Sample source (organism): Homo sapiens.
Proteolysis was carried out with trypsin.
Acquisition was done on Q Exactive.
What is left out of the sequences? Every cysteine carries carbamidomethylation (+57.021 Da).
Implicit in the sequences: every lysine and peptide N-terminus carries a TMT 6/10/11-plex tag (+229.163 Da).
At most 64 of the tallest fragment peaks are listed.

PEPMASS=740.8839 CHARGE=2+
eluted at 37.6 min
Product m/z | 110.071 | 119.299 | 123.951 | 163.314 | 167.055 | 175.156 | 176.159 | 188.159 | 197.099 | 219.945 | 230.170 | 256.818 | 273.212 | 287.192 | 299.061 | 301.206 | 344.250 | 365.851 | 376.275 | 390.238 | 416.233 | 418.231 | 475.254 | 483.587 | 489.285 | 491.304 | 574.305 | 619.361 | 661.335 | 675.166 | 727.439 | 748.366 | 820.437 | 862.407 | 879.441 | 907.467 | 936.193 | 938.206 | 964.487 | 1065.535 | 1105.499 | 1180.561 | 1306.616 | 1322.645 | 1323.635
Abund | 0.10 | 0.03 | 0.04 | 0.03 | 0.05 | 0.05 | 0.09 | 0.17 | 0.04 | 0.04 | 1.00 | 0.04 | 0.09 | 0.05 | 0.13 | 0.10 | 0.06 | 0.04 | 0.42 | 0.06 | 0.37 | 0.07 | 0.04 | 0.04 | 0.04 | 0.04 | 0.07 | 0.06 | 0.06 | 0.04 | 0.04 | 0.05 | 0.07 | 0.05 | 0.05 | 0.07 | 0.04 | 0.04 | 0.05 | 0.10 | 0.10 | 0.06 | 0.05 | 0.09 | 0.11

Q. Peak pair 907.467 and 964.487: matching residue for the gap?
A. A gap of 57.020 fits glycine (G), residue mass 57.021.

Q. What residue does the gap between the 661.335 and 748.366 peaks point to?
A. The separation is 87.031, consistent with serine (S) at residue mass 87.032.

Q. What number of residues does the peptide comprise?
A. It has 10 residues.

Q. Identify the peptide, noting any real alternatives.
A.
1. ADTGSSNQDK (confidence 0.99)

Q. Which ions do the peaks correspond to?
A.
230.170: cleaved tag
376.275: y1
416.233: b2
301.206: b1
1065.535: y8
1105.499: b9
273.212: a1
574.305: b4
907.467: y6
820.437: y5
619.361: y3
661.335: b5
1180.561: y9
748.366: b6
862.407: b7
964.487: y7
489.285: a3
491.304: y2

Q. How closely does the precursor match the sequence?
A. That is an error of -2.6 ppm, since the calculated m/z is 740.8858.